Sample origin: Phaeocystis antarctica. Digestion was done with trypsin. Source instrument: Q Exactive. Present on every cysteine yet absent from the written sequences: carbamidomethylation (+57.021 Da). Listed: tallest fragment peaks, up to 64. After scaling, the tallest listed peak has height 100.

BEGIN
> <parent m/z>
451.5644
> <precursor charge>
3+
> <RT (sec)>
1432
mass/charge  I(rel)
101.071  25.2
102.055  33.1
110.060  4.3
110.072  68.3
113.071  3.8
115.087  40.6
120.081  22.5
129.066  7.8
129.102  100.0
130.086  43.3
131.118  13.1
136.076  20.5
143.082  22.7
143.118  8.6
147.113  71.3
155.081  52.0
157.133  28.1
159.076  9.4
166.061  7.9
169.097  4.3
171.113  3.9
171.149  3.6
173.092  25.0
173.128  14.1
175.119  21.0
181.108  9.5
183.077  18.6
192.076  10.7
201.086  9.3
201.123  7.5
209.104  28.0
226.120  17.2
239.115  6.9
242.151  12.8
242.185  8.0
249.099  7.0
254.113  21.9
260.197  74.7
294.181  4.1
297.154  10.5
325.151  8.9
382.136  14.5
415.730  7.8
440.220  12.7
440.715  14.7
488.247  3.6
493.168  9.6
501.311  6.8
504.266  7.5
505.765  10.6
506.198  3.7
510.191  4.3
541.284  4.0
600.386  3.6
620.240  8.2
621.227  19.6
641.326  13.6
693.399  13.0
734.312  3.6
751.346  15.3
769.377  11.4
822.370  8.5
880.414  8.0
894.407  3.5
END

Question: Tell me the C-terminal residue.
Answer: That is lysine (K).

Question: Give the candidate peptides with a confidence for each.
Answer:
  EAAALQQHEDIK (prob. 99%)

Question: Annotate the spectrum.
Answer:
imm. Q 101.07
a1+ 102.06
imm. H 110.07
internal AA-CO 115.09
y1-H2O+ 129.10
y1-NH3+ 130.09
internal AA 143.08
y1+ 147.11
a2+ 173.09
b2-H2O+ 183.08
b2+ 201.09
internal LQ 242.15
y2-H2O+ 242.19
b3-H2O+ 254.11
y2+ 260.20
b4-H2O+ 325.15
internal HED 382.14
y7-H2O++ 440.22
y7-NH3++ 440.72
y4+ 504.27
y8++ 505.77
internal QHED 510.19
y9++ 541.28
y5+ 641.33
y6+ 769.38
y7-NH3+ 880.41

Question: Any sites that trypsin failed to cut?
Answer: No missed sites.

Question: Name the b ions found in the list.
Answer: b2.

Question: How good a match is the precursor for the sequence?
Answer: Calc. m/z 451.5650, error -1.3 ppm.

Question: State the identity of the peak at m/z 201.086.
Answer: The peak at m/z 201.086 comes from b2+, that is, the first 2 residues (EA), charge 1+.